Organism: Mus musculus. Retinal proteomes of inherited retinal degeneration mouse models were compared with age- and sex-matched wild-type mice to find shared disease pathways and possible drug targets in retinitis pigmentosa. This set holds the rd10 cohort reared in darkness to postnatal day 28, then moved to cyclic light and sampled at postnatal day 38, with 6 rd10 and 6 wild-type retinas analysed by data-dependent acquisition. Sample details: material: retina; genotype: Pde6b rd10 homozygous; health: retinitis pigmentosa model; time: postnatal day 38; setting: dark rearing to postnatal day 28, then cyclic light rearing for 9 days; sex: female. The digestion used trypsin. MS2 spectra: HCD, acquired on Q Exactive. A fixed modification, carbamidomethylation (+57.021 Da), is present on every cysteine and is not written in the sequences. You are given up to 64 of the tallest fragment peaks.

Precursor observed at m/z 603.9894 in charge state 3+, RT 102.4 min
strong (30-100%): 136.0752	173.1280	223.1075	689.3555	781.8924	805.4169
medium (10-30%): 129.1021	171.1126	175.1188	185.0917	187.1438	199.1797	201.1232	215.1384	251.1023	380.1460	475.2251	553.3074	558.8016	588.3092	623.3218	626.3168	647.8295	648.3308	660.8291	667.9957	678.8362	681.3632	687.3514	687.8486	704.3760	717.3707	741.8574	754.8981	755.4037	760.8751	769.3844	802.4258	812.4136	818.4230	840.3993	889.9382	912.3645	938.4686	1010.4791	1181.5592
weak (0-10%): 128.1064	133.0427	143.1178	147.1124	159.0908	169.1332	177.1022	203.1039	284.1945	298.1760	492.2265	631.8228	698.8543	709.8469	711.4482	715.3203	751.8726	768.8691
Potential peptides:
1) SITTIIDTFHQYSRK (confidence 99%)
Theoretical neutral mass: 1808.9421 Da
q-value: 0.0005
Protein: Protein S100-A9 (S100a9, P31725)
Position in protein: 12-26
Neutral mass: 1808.946 Da
Order taken from the database: S1-I2, D7-F9, Y12-R14
Fragment matches:
m/z 129.1021: y1-18
m/z 136.0752: immonium Y
m/z 147.1124: y1
m/z 173.1280: a2
m/z 201.1232: b2
m/z 553.3074: y4
m/z 647.8295: y10^2
m/z 648.3308: y10^2 iso1
m/z 681.3632: y5
m/z 704.3760: y11^2
m/z 754.8981: y12^2
m/z 755.4037: y12^2 iso1
m/z 805.4169: y13^2
m/z 818.4230: y6
m/z 1181.5592: y9